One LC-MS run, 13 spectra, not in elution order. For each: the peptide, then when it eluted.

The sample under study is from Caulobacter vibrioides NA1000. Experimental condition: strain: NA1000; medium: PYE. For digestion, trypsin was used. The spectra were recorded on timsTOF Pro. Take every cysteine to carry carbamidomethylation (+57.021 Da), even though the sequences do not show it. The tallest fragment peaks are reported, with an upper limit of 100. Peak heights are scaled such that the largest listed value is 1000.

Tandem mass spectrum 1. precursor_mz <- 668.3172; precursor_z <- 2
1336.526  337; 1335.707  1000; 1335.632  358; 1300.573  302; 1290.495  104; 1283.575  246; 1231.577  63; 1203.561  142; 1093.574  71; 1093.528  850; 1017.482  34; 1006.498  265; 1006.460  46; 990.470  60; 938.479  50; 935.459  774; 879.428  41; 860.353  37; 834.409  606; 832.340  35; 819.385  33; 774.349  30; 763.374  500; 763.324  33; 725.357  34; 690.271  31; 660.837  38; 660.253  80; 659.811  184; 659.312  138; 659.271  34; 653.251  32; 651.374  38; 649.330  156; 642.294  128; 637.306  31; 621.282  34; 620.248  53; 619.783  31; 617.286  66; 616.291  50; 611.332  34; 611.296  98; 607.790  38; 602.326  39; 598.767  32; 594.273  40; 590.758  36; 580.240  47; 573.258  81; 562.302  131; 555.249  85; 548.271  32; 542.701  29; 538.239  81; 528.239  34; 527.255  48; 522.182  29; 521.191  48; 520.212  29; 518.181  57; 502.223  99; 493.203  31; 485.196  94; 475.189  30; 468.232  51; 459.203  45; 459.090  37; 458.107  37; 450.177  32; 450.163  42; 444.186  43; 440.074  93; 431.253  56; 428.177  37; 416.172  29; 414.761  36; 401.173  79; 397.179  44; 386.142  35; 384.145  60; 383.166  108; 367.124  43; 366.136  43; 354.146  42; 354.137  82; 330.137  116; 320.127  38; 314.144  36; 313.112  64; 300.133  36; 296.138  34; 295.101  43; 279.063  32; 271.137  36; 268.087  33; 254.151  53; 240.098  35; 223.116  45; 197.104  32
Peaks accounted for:
431.253  y4
562.302  y5
649.330  y6
763.374  y7
834.409  y8
935.459  y9
468.232  y9++
1006.498  y10
1093.528  y11
611.296  y12++
330.137  b3
401.173  b4
502.223  b5
573.258  b6
1203.561  y12-H2O
313.112  b3-NH3
383.166  b4-H2O
384.145  b4-NH3
485.196  b5-NH3
555.249  b6-H2O
659.312  p-H2O++
659.811  p-NH3++
1335.632  p
Assignment: NQSATANSMNAVK [99%]
RT (min): 16.9

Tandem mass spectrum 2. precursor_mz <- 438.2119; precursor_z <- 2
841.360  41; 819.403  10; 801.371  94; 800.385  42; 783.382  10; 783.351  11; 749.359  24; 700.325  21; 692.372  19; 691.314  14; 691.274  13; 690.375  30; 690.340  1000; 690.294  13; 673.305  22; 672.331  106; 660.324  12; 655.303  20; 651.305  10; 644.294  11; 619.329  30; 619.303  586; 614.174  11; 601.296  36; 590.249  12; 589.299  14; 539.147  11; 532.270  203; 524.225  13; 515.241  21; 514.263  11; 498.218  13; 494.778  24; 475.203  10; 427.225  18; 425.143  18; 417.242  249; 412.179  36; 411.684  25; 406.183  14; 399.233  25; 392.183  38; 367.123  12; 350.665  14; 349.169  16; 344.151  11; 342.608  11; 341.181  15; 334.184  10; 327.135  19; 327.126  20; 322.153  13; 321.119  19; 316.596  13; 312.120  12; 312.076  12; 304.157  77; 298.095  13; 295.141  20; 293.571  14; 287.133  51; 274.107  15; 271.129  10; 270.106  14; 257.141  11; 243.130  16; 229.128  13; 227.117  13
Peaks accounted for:
304.157  y2
417.242  y3
532.270  y4
619.303  y5
690.340  y6
344.151  b4
287.133  y2-NH3
399.233  y3-H2O
514.263  y4-H2O
515.241  y4-NH3
601.296  y5-H2O
672.331  y6-H2O
673.305  y6-NH3
800.385  y7-H2O
801.371  y7-NH3
327.126  b4-NH3
229.128  a3
243.130  internal IE
Assignment: GQASDIER [99%]
RT (min): 13.6

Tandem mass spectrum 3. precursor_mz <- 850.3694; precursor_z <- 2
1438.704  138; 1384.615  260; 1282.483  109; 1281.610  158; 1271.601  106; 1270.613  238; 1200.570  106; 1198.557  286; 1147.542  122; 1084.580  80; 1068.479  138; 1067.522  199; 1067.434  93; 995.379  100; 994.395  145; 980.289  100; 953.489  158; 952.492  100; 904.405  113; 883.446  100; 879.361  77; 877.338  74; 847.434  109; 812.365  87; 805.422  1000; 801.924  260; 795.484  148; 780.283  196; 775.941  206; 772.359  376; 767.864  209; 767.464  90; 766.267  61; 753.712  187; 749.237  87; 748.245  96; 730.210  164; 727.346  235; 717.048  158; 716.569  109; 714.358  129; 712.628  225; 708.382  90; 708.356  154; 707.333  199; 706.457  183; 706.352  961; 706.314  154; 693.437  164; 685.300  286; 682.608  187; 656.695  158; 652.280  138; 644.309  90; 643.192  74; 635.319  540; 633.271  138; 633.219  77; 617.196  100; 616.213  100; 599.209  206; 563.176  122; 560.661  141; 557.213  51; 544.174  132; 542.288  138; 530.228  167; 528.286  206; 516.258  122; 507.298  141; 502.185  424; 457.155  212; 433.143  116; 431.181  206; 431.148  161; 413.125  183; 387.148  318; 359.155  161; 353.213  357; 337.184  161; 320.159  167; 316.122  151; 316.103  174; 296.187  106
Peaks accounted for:
635.319  y5
706.352  y6
805.422  y7
952.492  y8
1067.522  y9
1198.557  y10
1384.615  y12
431.148  b4
502.185  b5
633.219  b6
748.245  b7
994.395  b9
516.258  y4-H2O
413.125  b4-H2O
387.148  internal AEDA
433.143  internal DAMD
Assignment: DAEDAMDFVATDLMR [99%]
RT (min): 53.4

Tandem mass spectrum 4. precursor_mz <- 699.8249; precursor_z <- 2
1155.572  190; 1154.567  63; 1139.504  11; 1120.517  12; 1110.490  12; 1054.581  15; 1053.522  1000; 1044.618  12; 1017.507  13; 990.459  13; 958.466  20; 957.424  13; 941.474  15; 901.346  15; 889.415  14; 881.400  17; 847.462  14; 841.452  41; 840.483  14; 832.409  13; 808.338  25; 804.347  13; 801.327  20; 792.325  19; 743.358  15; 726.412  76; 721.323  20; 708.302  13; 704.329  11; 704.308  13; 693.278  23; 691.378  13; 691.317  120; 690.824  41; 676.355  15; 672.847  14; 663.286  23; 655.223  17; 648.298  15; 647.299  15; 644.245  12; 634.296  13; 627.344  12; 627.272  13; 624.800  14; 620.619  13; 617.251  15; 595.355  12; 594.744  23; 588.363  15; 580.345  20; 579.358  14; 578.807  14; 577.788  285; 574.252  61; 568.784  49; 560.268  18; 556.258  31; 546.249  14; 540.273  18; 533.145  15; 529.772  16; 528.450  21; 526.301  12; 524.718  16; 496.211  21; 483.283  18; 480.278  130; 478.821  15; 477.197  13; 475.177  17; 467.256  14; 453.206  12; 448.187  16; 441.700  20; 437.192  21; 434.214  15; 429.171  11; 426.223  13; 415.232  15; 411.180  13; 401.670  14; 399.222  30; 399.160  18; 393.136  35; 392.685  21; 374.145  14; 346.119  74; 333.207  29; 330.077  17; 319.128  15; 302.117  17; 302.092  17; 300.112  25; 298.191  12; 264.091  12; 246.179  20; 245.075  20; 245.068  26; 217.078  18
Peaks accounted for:
246.179  y2
333.207  y3
480.278  y4
579.358  y5
726.412  y6
841.452  y7
1053.522  y9
1154.567  y10
577.788  y10++
245.075  b2
346.119  b3
568.784  y10-H2O++
655.223  b6-H2O
901.346  b8-H2O
217.078  a2
690.824  p-H2O++
691.317  p-NH3++
475.177  internal PDDF
477.197  internal DDFV
Assignment: DETPDDFVFSVK [99%]
RT (min): 42.0

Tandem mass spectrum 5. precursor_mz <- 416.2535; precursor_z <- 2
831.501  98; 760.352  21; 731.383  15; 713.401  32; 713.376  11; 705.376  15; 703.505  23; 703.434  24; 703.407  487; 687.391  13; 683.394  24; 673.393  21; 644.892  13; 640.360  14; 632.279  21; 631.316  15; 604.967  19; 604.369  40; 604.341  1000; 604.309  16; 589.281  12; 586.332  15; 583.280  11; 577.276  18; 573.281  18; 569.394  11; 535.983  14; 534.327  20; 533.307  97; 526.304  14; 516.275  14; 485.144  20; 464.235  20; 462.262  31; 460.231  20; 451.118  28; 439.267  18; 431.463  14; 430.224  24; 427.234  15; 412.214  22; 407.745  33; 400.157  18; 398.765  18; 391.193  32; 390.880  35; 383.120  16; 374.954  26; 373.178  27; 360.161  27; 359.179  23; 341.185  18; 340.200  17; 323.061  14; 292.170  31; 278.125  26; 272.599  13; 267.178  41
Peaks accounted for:
462.262  y4
533.307  y5
604.341  y6
703.407  y7
516.275  y5-NH3
586.332  y6-H2O
439.267  b5-H2O
526.304  b6-H2O
640.360  b7-NH3
407.745  p-NH3++
831.501  p
Assignment: KVAASSLR [98%]
RT (min): 14.1

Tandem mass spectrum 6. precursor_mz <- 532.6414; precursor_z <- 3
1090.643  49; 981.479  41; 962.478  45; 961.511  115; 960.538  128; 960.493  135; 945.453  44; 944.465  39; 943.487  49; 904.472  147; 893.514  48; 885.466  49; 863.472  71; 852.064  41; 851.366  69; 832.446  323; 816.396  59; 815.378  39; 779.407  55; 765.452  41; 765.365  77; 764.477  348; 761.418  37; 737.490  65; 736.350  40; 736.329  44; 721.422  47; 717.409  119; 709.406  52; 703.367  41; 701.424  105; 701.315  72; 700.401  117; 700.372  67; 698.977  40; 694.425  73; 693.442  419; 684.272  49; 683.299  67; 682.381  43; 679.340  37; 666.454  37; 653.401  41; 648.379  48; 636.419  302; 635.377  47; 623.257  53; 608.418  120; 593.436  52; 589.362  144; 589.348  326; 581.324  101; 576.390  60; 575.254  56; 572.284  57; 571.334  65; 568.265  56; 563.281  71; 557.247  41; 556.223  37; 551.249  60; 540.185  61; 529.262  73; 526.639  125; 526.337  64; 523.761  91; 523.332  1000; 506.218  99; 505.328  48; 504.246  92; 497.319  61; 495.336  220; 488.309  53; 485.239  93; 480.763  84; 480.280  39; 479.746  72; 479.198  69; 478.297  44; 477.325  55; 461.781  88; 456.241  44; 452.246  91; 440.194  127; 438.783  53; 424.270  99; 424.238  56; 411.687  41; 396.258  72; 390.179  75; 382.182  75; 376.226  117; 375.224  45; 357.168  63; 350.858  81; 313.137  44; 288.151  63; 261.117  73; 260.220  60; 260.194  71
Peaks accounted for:
260.194  y2
375.224  y3
488.309  y4
589.362  y5
717.409  y6
832.446  y7
452.246  y8++
960.493  y9
480.763  y9++
424.270  b4
523.332  b5
636.419  b6
693.442  b7
764.477  b8
571.334  y5-H2O
700.401  y6-NH3
885.466  y8-H2O
943.487  y9-NH3
505.328  b5-H2O
526.639  p-H2O+++
Assignment: RPGLVIGADQTLDLK [99%]
RT (min): 35.5

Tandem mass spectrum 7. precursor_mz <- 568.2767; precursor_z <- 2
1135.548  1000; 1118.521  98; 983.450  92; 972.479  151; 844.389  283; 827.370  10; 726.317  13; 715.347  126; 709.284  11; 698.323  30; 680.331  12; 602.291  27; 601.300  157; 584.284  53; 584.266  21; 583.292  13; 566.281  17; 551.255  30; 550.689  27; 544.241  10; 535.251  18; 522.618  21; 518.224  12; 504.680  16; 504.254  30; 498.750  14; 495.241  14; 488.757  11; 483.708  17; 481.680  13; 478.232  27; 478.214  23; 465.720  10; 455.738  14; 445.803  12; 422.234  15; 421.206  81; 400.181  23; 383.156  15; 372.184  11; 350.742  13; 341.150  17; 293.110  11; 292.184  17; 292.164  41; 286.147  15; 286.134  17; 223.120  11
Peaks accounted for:
504.254  y5
601.300  y6
715.347  y7
844.389  y8
972.479  y9
292.164  b2
421.206  b3
535.251  b4
583.292  y6-H2O
584.284  y6-NH3
698.323  y7-NH3
827.370  y8-NH3
478.232  y9-NH3++
518.224  b4-NH3
1135.548  p
372.184  internal KEN
Assignment: YKENPNGSAR [99%]
RT (min): 10.1

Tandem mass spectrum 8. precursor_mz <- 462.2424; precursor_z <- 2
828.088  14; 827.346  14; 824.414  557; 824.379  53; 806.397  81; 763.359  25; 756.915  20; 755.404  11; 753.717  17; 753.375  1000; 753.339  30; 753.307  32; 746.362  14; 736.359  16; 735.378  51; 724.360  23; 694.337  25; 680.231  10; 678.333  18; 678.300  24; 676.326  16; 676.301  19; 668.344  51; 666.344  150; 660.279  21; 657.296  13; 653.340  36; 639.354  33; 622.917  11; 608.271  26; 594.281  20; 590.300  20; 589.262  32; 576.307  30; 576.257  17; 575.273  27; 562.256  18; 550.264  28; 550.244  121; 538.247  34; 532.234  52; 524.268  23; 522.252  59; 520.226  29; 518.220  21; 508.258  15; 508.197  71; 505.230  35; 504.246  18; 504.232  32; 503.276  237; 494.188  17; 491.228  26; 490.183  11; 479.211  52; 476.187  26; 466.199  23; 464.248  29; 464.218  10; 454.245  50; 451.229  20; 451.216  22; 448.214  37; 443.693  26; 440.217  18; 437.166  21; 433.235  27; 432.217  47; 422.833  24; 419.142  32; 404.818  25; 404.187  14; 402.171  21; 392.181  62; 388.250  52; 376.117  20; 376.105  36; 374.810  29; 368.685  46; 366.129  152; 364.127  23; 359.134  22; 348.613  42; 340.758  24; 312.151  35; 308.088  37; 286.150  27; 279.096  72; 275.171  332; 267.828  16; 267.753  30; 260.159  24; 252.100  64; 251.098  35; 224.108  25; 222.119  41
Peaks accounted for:
275.171  y3
388.250  y4
503.276  y5
666.344  y6
753.375  y7
824.414  y8
806.397  y8-H2O
518.220  b5-H2O
279.096  internal YD
366.129  internal SYD
392.181  internal YDI
437.166  internal ASYD
479.211  internal SYDI
Assignment: VASYDIAGK [99%]
RT (min): 20.7

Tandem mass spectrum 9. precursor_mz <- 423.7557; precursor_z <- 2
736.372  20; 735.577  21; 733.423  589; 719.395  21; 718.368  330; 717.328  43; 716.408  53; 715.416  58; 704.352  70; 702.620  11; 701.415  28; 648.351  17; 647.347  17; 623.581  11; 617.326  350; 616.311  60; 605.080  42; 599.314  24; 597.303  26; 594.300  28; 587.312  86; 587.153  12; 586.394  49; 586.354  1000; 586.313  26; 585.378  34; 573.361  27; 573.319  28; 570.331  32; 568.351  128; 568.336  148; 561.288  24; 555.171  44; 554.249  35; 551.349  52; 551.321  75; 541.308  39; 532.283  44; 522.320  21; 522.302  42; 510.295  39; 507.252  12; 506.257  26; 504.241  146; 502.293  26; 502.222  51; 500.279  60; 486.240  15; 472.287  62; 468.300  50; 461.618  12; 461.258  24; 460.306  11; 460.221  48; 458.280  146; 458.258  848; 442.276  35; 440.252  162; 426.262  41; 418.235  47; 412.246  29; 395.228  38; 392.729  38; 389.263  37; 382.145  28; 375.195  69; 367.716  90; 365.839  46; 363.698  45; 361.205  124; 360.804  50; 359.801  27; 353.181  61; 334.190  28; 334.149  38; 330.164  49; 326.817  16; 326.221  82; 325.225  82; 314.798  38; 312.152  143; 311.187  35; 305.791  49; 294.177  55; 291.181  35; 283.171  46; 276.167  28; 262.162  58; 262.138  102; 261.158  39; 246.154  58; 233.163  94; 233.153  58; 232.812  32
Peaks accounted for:
262.138  y2
361.205  y3
458.258  y4
586.354  y5
733.423  y6
261.158  b2
585.378  b5
440.252  y4-H2O
568.336  y5-H2O
715.416  y6-H2O
468.300  b4-H2O
568.351  b5-NH3
233.163  a2
276.167  internal FK
312.152  internal PVD
472.287  internal FKPV
Assignment: LFKPVDK [95%]
RT (min): 19.0

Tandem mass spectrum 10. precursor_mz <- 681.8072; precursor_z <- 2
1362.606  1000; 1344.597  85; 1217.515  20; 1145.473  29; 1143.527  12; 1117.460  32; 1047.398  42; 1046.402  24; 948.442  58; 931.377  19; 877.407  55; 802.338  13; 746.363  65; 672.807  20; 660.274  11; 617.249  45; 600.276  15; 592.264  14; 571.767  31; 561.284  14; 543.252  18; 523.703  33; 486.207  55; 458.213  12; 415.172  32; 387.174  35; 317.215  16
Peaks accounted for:
317.215  y3
561.284  y5
746.363  y7
877.407  y8
948.442  y9
543.252  y10++
571.767  y11++
600.276  y12++
415.172  b4
486.207  b5
617.249  b6
802.338  b8
931.377  b9
1046.402  b10
523.703  b10++
1145.473  b11
387.174  a4
458.213  a5
672.807  p-H2O++
1362.606  p
Assignment: YGGHAMGQEDVAK [99%]
RT (min): 15.7

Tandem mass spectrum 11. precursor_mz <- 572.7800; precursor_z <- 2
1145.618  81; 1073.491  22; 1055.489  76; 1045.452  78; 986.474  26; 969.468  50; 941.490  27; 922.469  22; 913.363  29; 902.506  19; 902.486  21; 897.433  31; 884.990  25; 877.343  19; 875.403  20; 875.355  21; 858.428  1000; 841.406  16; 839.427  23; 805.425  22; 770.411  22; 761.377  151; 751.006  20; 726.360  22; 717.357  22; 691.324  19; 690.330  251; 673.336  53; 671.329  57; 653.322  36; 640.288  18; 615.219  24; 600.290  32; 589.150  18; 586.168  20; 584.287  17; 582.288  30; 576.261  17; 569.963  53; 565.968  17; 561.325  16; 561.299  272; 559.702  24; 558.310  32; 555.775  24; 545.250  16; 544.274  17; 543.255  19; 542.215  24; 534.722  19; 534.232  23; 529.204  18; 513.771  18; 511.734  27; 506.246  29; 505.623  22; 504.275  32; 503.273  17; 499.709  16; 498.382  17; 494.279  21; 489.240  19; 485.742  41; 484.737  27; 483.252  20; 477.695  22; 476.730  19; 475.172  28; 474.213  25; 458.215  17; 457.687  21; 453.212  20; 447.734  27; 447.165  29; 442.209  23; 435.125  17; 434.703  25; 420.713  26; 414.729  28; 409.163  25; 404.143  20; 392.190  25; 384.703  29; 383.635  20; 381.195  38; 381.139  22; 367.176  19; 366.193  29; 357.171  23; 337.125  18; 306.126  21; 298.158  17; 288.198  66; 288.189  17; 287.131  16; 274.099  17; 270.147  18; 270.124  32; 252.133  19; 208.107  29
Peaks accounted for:
288.198  y2
504.275  y4
561.299  y5
690.330  y6
761.377  y7
381.195  y7++
858.428  y8
986.474  y9
287.131  b3
544.274  y5-NH3
841.406  y8-NH3
420.713  y8-H2O++
969.468  y9-NH3
484.737  y9-H2O++
1055.489  y10-H2O
274.099  internal GTD
Assignment: ASQPAEGTDLR [99%]
RT (min): 16.8

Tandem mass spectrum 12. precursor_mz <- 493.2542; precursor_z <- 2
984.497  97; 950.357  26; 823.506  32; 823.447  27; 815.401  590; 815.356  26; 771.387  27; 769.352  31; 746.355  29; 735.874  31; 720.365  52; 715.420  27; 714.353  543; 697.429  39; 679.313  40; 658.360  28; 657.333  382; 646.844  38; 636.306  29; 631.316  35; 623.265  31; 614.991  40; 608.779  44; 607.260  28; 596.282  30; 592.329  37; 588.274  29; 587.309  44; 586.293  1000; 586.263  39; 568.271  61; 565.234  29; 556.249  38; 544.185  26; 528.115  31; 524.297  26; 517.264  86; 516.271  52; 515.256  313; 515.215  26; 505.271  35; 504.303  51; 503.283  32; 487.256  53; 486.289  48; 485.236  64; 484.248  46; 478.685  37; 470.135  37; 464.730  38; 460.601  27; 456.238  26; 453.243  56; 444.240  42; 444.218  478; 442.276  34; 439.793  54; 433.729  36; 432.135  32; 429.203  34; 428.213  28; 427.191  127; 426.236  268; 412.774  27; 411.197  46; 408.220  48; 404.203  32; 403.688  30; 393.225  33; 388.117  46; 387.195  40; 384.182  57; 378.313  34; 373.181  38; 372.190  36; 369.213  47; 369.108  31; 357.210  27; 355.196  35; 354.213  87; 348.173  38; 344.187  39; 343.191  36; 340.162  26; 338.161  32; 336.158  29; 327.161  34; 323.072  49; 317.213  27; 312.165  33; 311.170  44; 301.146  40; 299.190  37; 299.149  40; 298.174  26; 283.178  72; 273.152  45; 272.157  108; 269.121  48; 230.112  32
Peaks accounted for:
444.218  y4
515.256  y5
586.293  y6
657.333  y7
714.353  y8
815.401  y9
272.157  b3
427.191  y4-NH3
456.238  y10-NH3++
311.170  b4-H2O
453.243  b6-H2O
484.248  p-H2O++
230.112  internal TGA
Assignment: GLTGAAAPGDR [99%]
RT (min): 17.4

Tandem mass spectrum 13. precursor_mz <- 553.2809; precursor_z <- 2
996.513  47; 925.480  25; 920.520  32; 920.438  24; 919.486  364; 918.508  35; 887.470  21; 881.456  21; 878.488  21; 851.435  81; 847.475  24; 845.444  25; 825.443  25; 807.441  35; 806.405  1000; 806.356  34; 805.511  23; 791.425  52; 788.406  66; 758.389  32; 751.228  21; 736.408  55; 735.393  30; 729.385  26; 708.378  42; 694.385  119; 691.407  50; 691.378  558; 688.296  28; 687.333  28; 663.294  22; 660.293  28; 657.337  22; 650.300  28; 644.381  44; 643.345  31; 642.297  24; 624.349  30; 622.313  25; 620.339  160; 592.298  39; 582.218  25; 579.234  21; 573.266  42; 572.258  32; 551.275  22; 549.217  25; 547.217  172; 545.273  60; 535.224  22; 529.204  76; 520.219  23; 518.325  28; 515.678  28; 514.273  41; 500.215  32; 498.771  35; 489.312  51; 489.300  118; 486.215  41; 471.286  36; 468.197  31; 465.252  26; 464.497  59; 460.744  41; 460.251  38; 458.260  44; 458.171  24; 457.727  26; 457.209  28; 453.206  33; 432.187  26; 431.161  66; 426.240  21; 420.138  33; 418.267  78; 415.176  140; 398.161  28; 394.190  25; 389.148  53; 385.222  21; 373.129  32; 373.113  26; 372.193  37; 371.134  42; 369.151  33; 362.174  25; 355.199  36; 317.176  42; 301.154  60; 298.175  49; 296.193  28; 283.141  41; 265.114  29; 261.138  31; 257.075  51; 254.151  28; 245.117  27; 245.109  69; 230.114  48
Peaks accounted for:
418.267  y4
489.300  y5
620.339  y6
691.378  y7
806.405  y8
919.486  y9
460.251  y9++
415.176  b4
486.215  b5
688.296  b7
471.286  y5-H2O
788.406  y8-H2O
230.114  internal ASA
389.148  internal DAMA
Assignment: DALDAMASAIK [99%]
RT (min): 38.5